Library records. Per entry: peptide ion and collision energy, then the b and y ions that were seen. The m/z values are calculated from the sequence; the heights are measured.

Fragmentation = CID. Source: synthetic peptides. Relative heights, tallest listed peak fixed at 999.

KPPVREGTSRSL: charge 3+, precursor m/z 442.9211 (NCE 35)
211.642 51 b4(2+)
219.134 51 y2
226.155 101 b2
231.637 114 y4(2+)
282.161 139 y5(2+)
289.692 405 b5(2+)
310.672 38 y6(2+)
323.208 25 b3
354.214 291 b6(2+)
375.235 101 y3
382.724 101 b7(2+)
422.276 63 b4
433.248 89 b8(2+)
453.244 25 y8(2+)
462.267 291 y4
476.764 25 b9(2+)
551.304 13 y10(2+)
554.815 25 b10(2+)
563.315 266 y5
578.377 114 b5
598.331 114 b11(2+)
599.831 139 y11(2+)
620.336 999 y6
707.420 38 b6
749.379 619 y7

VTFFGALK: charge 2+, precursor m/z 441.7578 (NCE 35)
147.113 10 y1
201.123 340 b2
260.197 10 y2
331.234 20 y3
341.700 60 y6(2+)
388.255 60 y4
392.224 30 y7(2+)
495.260 20 b4
535.324 150 y5
682.392 999 y6
736.403 20 b7
783.440 150 y7

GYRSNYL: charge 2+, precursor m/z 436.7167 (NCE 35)
132.102 160 y1
221.092 20 b2
295.165 140 y2
371.169 470 b6(2+)
377.193 100 b3
408.206 40 y6(2+)
409.208 30 y3
464.225 20 b4
496.240 30 y4
578.268 170 b5
652.341 60 y5
741.331 999 b6

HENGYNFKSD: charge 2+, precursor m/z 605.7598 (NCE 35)
221.077 130 y2
267.109 300 b2
349.172 160 y3
381.152 20 b3
431.678 30 b7(2+)
438.173 40 b4
472.709 10 y8(2+)
496.240 200 y4
537.230 10 y9(2+)
539.241 579 b9(2+)
715.279 430 b6
773.346 10 y6
830.368 110 y7
862.348 999 b7
944.411 410 y8
990.443 350 b8
1073.453 180 y9

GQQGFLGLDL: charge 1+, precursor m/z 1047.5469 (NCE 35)
417.234 20 y4
518.236 110 b5
530.318 170 y5
631.320 340 b6
677.387 110 y6
688.341 150 b7
734.408 150 y7
801.425 999 b8
862.467 370 y8
916.452 949 b9

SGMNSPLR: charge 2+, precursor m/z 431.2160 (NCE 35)
145.061 125 b2
175.119 91 y1
276.101 159 b3
288.203 45 y2
359.189 477 y6(2+)
385.256 579 y3
387.700 91 y7(2+)
390.144 238 b4
472.288 590 y4
477.176 136 b5
574.229 23 b6
586.331 885 y5
687.313 91 b7
717.371 999 y6
774.393 34 y7

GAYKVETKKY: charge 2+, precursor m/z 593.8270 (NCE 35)
292.129 150 b3
310.176 160 y2
375.195 20 b7(2+)
420.224 40 b4
438.271 60 y3
439.243 20 b8(2+)
448.266 90 y7(2+)
503.290 999 b9(2+)
519.293 190 b5
529.798 270 y8(2+)
539.319 110 y4
565.316 70 y9(2+)
648.335 100 b6
668.361 70 y5
749.383 80 b7
767.430 210 y6
877.478 330 b8
895.525 90 y7
1058.588 30 y8